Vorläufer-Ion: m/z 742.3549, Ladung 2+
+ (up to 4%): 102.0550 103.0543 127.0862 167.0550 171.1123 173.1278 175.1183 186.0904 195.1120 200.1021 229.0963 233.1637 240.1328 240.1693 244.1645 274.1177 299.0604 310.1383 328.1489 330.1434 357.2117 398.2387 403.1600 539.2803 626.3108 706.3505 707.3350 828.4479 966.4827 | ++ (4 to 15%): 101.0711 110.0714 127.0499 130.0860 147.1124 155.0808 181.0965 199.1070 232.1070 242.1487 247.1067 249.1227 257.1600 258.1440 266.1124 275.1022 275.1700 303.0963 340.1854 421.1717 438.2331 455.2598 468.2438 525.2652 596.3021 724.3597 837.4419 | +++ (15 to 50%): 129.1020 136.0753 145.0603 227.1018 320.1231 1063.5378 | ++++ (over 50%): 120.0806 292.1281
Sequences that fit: {"(cam)-DFTPELQASYQK": "favoured"}
Assignments:
101.0711 Q immonium
102.0550 E immonium
120.0806 F immonium
129.1020 y1-H2O
130.0860 y1-NH3
136.0753 Y immonium
145.0603 a1
147.1124 y1
171.1123 internal TP-CO
181.0965 internal TP-H2O
199.1070 internal TP
200.1021 internal QA
227.1018 internal PE
242.1487 internal LQ
249.1227 internal FT
257.1600 y2-H2O
258.1440 y2-NH3
275.1700 y2
292.1281 a2
310.1383 internal TPE-H2O
320.1231 b2
328.1489 internal TPE
340.1854 internal PEL
403.1600 b3-H2O
421.1717 b3
438.2331 y3
468.2438 internal PELQ
525.2652 y4
539.2803 internal PELQA
596.3021 y5
626.3108 internal PELQAS
706.3505 y6-H2O
707.3350 y6-NH3
724.3597 y6
837.4419 y7
966.4827 y8
1063.5378 y9

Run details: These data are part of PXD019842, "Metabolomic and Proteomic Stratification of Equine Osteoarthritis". Organism(s): Equus caballus. Recorded for this sample: material: synovial fluid; extract: ProteoMiner depleted. The peptides result from digestion with trypsin. Tandem mass spectra were obtained on Q Exactive.